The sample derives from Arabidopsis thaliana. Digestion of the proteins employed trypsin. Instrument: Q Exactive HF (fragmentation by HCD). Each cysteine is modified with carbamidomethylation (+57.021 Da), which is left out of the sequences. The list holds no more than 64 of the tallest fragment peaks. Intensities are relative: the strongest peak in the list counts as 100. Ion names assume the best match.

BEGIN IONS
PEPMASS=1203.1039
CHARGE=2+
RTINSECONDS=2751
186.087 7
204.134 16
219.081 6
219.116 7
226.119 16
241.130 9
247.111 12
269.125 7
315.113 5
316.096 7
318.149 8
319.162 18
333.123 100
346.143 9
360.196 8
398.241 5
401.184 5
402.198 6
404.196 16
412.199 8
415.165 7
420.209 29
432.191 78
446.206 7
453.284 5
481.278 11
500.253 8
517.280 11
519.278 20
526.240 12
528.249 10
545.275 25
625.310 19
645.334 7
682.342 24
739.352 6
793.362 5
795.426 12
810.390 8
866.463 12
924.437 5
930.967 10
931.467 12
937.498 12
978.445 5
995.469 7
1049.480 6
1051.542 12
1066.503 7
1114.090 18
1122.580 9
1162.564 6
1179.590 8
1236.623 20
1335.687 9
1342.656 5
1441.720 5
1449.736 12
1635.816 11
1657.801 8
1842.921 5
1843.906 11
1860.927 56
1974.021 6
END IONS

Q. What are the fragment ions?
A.
* 186.087 = b2
* 204.134 = y2
* 219.081 = AM(ox) internal
* 219.116 = M(ox)V-CO internal
* 226.119 = PQ internal
* 247.111 = M(ox)V internal
* 269.125 = b3-CH4SO
* 315.113 = b3-H2O
* 316.096 = b3-NH3
* 318.149 = AM(ox)V internal
* 319.162 = y3
* 333.123 = b3
* 360.196 = M(ox)VL internal
* 402.198 = y4-H2O
* 404.196 = a4
* 412.199 = PQW internal
* 415.165 = b4-NH3
* 420.209 = y4
* 432.191 = b4
* 481.278 = b5-CH4SO
* 517.280 = a5
* 519.278 = y5
* 526.240 = PQWN internal
* 528.249 = b5-NH3
* 545.275 = b5
* 625.310 = PQWNV internal
* 682.342 = y6
* 739.352 = PQWNVN internal
* 795.426 = y7
* 866.463 = y8
* 930.967 = y17 2+
* 931.467 = y17 2+ isotope
* 937.498 = y9
* 1051.542 = y10
* 1122.580 = y11
* 1236.623 = y12
* 1335.687 = y13
* 1449.736 = y14
* 1635.816 = y15
* 1842.921 = y17-H2O
* 1843.906 = y17-NH3
* 1860.927 = y17
* 1974.021 = y18

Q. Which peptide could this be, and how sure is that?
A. NAM(ox)VLPQWNVNANAALYVTN(deam)GK (prob. 99%)

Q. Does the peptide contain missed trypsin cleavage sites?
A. Missed sites: 0.

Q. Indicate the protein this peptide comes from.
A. 12S seed storage protein CRB (CRB, P15456), residues 326 to 347.

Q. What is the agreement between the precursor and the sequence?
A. Calc. m/z 1203.0995, error +3.6 ppm.